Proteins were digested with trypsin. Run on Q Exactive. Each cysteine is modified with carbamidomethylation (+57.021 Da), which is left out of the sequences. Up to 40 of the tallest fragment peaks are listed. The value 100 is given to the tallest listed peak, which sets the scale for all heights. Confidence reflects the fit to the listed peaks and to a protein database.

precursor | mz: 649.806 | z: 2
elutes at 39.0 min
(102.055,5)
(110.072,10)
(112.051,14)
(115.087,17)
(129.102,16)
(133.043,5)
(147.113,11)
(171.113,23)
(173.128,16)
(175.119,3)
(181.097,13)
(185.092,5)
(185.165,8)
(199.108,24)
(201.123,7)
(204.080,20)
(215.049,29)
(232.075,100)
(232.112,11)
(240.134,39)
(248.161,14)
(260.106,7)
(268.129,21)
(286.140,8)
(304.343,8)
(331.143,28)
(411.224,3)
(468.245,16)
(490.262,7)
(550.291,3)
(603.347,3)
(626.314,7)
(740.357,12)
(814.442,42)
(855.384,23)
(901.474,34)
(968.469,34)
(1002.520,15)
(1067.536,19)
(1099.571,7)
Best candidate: ACVIDNGTGYTK
Confidence: confident
Monoisotopic mass: 1297.5973 Da; Explained intensity: 47%; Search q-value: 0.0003; Measured neutral mass: 1297.597 Da; Residues whose order the peaks leave open: A1-C2, G7-T8
Explained peaks: 232.08 = b2, 968.47 = y9, 331.14 = b3, 855.38 = y8, 204.08 = a2, 1067.54 = y10, 129.10 = y1-H2O, 468.25 = y4, 248.16 = y2, 740.36 = y7, 232.11 = internal CV-CO, 147.11 = y1, 260.11 = internal CV, 626.31 = y6, 133.04 = C(cam) immonium, 411.22 = y3